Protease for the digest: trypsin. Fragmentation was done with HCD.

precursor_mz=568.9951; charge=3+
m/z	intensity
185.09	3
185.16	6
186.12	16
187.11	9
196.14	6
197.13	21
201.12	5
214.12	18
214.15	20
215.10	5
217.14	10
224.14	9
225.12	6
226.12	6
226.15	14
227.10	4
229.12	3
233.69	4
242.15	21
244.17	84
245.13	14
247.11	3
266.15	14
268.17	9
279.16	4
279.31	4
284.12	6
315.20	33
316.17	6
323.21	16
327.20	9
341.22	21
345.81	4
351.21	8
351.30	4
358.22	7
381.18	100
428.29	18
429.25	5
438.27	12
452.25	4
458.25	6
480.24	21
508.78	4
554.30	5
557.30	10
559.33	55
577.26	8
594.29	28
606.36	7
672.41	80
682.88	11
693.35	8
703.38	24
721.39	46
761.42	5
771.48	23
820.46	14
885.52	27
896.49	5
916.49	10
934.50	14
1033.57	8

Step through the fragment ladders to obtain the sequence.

For the precursor at m/z 568.9951 in charge state 3+, the neutral mass is 1703.963 Da.

y ladder (C-terminus first), start = water + proton (19.018):
y2 244.17: +225.15 = possibly K + P (order not shown)
y3 315.20: +71.03 = A
y4 428.29: +113.09 = L/I
y5 559.33: +131.04 = M
y6 672.41: +113.08 = L/I
y7 771.48: +99.07 = V
y8 885.52: +114.04 = N
Mass difference, last y ion to MH+: 819.45 = a gap of unknown composition

The b-ion series, read from the N-terminus, with a start of 1.007 (one proton):
b2 242.15: +241.14 = possibly L/I + Q (order not shown)
b3 341.22: +99.07 = V
b4 438.27: +97.05 = P
b6 606.36: +168.09 = possibly A + P (order not shown)
b7 721.39: +115.03 = D
b8 820.46: +99.07 = V
b9 934.50: +114.04 = N
b10 1033.57: +99.07 = V

That gives [241.14 Da]VP[168.09 Da]DVNVLMLA[225.15 Da]; these steps do not settle the rest. I and L are not distinguished.

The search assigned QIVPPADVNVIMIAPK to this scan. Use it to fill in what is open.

Gap 241.14 -> QI (241.143)
Gap 168.09 -> PA (168.090)
Gap 225.15 -> PK (225.148)
The peptide's calculated mass is 1703.964 Da.

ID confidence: 99%
Labelled peaks: 244.17 -> y2, 315.20 -> y3, 428.29 -> y4, 559.33 -> y5, 672.41 -> y6, 771.48 -> y7, 885.52 -> y8, 682.88 -> y13++, 242.15 -> b2, 341.22 -> b3, 438.27 -> b4, 606.36 -> b6, 721.39 -> b7, 820.46 -> b8, 934.50 -> b9, 1033.57 -> b10, 226.15 -> y2-H2O, 224.14 -> b2-H2O, 225.12 -> b2-NH3, 323.21 -> b3-H2O, 703.38 -> b7-H2O, 916.49 -> b9-H2O, 214.15 -> a2, 186.12 -> int(VN-CO), 187.11 -> int(DV-CO), 197.13 -> int(VP), 214.12 -> int(VN), 215.10 -> int(DV), 217.14 -> int(IM-CO), 245.13 -> int(IM), 266.15 -> int(PPA), 284.12 -> int(PAD), 316.17 -> int(MIA), 327.20 -> int(NVI), 358.22 -> int(IMI), 381.18 -> int(PPAD), 429.25 -> int(IMIA), 458.25 -> int(NVIM), 480.24 -> int(PPADV), 594.29 -> int(PPADVN)